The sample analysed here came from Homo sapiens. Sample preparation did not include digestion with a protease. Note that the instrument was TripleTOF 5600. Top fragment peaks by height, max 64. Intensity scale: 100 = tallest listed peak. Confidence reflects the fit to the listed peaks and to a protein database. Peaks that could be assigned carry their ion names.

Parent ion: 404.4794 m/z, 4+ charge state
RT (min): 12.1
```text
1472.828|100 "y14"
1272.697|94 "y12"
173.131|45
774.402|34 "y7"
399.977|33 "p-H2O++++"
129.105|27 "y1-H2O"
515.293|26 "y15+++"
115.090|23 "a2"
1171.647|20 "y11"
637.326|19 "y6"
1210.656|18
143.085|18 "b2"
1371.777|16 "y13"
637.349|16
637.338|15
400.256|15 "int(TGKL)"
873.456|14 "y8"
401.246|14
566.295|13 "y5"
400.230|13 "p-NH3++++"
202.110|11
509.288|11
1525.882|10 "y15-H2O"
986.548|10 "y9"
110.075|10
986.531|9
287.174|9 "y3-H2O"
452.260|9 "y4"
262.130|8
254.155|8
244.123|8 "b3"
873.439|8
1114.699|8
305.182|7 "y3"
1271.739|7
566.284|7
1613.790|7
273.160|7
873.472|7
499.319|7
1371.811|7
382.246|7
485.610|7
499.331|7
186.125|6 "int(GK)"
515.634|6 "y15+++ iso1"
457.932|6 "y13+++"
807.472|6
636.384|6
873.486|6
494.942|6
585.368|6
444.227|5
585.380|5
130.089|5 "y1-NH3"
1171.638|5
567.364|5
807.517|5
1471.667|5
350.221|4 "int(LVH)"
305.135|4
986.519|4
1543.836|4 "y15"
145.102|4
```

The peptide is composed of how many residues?
Its length is 16 residues.

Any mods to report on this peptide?
No, nothing to report.

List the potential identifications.
AATVTGKLVHANFGTK (confidence 0.99)

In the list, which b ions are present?
b2 and b3.

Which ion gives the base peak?
Ion y14 is the peak at m/z 1472.828: the last 14 residues (TVTGKLVHANFGTK), charge 1+.

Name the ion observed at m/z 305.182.
At m/z 305.182 the ion is y3, which denotes the last 3 residues (GTK), charge 1+.